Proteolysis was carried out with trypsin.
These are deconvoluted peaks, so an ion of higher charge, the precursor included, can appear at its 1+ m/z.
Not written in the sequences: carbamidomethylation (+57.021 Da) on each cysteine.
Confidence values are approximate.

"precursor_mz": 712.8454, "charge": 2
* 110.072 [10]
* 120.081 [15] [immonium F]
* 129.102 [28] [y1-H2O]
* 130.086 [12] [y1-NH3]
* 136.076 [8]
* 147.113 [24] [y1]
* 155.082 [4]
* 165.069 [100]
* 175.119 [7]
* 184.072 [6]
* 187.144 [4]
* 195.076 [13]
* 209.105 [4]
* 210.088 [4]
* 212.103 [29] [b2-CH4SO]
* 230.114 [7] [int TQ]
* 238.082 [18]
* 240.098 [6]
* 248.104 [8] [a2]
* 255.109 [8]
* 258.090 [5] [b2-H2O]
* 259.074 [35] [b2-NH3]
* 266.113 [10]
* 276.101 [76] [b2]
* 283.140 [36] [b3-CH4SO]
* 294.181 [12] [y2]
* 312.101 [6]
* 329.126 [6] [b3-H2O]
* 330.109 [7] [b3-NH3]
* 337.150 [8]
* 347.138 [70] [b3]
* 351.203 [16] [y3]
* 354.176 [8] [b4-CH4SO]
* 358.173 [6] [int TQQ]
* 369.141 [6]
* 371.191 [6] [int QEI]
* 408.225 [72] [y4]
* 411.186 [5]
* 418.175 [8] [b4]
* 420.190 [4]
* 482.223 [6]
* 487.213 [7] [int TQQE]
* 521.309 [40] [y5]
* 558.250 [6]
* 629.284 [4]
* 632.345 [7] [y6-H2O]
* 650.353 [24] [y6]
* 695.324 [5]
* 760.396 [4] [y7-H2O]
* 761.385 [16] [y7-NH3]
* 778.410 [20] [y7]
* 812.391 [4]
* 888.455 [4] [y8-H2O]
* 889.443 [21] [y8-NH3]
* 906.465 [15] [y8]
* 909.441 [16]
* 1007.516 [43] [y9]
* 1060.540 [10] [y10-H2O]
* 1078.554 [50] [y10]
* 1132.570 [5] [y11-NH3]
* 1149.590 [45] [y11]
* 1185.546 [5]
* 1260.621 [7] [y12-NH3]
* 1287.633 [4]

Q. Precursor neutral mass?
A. Applying (m/z − 1.00728) × 2 yields 1423.676 Da.

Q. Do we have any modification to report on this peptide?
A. Yes, this peptide has oxidation on M1.

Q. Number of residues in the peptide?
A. Number of residues: 13.

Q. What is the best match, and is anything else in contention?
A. M[Oxidation]QAATQQEIGGFK
How sure: secure

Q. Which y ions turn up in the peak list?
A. y1, y2, y3, y4, y5, y6, y7, y8, y9, y10 and y11.

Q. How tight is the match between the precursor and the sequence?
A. Taking 712.8456 as the calculated m/z, the error equals -0.2 ppm.